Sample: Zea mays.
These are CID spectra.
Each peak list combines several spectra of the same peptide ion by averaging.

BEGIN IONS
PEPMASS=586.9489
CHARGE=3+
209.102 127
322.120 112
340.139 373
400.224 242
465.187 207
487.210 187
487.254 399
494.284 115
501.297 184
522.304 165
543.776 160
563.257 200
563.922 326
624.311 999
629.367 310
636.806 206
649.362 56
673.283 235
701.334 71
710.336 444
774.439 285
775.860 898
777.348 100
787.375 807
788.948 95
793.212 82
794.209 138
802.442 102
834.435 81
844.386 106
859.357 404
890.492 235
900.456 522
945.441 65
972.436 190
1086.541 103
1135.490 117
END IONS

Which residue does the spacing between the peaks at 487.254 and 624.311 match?
Spacing 137.057 -> histidine (H), residue mass 137.059.

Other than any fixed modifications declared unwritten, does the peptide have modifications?
Negative.

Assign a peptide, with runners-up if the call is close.
#1 AHMFWWLYHSPQR	99%

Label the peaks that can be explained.
ion	m/z
y5	624.311
y11++	775.860
y6	787.375
y7	900.456
y10++	710.336
b6	859.357
y4	487.254
b3	340.139
y3	400.224
b5	673.283
internal MFW	465.187
y12+++	563.257
b7	972.436
b4	487.210
y8++	543.776
b2	209.102
b8	1135.490
y12++	844.386
y8	1086.541
y10-H2O++	701.334